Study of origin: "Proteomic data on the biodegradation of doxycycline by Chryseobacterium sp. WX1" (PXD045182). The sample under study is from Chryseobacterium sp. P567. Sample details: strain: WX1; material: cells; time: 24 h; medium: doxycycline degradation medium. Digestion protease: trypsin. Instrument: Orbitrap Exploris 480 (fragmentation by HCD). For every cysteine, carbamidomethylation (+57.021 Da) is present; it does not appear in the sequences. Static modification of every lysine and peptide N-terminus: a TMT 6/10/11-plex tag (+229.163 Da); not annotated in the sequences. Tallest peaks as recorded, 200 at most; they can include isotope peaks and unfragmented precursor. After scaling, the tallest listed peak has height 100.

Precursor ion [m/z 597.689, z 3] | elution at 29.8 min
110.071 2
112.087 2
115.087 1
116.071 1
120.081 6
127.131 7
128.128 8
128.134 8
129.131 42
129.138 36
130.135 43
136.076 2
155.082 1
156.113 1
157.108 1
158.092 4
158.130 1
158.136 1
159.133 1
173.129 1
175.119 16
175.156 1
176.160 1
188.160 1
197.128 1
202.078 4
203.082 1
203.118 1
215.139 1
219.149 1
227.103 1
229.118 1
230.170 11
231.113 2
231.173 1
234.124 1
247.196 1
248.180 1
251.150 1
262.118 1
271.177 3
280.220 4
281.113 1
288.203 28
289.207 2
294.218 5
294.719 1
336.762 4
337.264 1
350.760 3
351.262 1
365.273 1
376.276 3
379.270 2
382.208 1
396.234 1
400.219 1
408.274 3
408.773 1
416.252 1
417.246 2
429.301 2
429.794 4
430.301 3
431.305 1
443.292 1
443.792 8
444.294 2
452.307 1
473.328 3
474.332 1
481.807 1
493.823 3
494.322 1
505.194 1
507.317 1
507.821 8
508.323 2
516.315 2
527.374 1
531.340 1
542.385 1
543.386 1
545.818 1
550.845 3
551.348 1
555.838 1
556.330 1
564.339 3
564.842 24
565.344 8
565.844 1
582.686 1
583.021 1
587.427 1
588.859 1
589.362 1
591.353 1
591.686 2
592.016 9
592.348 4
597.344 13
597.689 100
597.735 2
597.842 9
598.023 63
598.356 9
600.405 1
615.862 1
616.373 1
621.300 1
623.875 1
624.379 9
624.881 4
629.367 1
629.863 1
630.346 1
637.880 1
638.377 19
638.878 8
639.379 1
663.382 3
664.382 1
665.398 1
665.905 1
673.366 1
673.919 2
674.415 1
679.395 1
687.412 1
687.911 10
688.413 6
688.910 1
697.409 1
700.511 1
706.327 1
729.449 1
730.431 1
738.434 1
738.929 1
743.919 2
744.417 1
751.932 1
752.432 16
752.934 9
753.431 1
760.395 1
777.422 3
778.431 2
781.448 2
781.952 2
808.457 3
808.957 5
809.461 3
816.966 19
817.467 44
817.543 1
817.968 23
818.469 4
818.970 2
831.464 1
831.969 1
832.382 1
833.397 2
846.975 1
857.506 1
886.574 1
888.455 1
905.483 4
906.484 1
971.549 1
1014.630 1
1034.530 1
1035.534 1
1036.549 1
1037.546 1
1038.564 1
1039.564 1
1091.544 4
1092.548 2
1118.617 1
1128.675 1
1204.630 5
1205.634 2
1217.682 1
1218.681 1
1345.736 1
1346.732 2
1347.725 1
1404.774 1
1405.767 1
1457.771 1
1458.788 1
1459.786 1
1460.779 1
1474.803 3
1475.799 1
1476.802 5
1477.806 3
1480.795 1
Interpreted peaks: 175.12 y1, 288.20 y2, 417.25 y3, 516.32 y4, 663.38 y5, 777.42 y6, 905.48 y7, 1034.53 y8, 1091.54 y9, 1204.63 y10, 587.43 b1, 294.22 b1^2, 700.51 b2, 350.76 b2^2, 379.27 b3^2, 886.57 b4, 443.79 b4^2, 1014.63 b5, 507.82 b5^2, 1128.68 b6, 564.84 b6^2, 638.38 b7^2, 687.91 b8^2, 752.43 b9^2, 157.11 y1-18, 158.09 y1-17, 271.18 y2-17, 400.22 y3-17, 760.40 y6-17, 888.46 y7-17, 555.84 b6-18^2, 556.33 b6-17^2, 629.37 b7-18^2, 629.86 b7-17^2, 679.40 b8-17^2, 743.92 b9-17^2, 591.69 precursor-18^3, 592.02 precursor-17^3, 597.69 precursor^3, 229.12 VE internal, 234.12 NF-28 internal, 262.12 NF internal, 112.09 R-17 immonium, 120.08 F immonium, 230.17 intact tag, 127.13 reporter ion, 128.13 reporter ion, 128.13 reporter ion, 129.13 reporter ion, 129.14 reporter ion, 130.14 reporter ion, 231.17 intact tag 13C, 289.21 y2 13C, 294.72 b1^2 13C, 351.26 b2^2 13C, 444.29 b4^2 13C, 508.32 b5^2 13C, 565.34 b6^2 13C, 565.84 b6^2 13C2, 592.35 precursor-17^3 13C, 598.02 precursor^3 13C, 598.36 precursor^3 13C2, 638.88 b7^2 13C, 639.38 b7^2 13C2, 664.38 y5 13C, 688.41 b8^2 13C, 688.91 b8^2 13C2, 744.42 b9-17^2 13C, 752.93 b9^2 13C, 753.43 b9^2 13C2, 778.43 y6 13C, 906.48 y7 13C, 1035.53 y8 13C, 1092.55 y9 13C, 1205.63 y10 13C
Possible identities:
- KLGEQNFVELR [near certain, 99%]
Chemical formula: C75[13C]8H137N19[15N]2O22; Monoisotopic mass: 1790.0456 Da; Share of listed intensity explained: 68%; Bond coverage: 10 of 10; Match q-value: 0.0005; Precursor neutral mass: 1790.045 Da; Order taken from the database: none